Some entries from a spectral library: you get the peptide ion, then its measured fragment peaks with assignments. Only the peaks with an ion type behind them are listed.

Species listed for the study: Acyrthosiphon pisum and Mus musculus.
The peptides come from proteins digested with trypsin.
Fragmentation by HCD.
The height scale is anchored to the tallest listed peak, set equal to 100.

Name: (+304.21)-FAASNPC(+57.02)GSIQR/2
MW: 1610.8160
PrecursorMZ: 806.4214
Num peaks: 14
175.119 90 y1
230.114 39 internal AAS
305.215 39 whole tag
424.288 35 a1
452.283 66 b1
523.320 41 b2
594.358 38 b3
681.389 31 b4
795.432 89 b5
800.371 38 y7-NH3
817.398 68 y7
1018.473 45 y9
1089.511 50 y10
1160.549 100 y11
Confidence in the match: 90%

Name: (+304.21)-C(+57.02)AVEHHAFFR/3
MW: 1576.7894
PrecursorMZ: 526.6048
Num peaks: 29
110.071 100 imm(H)
120.081 10 imm(F)
158.092 4 y1-NH3
175.119 20 y1
181.108 4 internal HA-CO
209.103 8 internal HA
275.125 4 internal HH
305.161 5 y2-NH3
322.187 4 y2
339.180 10 y5 2+
451.230 3 b5 2+
465.245 15 b1
469.256 11 y3
508.287 4 a2
536.282 25 b2
540.293 36 y4
607.356 5 a3
635.351 20 b3
660.325 4 y5-NH3
677.352 35 y5
736.398 5 a4
764.397 28 b4
814.411 13 y6
873.457 4 a5
901.452 7 b5
943.453 9 y7
944.456 11 y7 isotope
1042.522 4 y8
1113.559 5 y9
Confidence in the match: 99%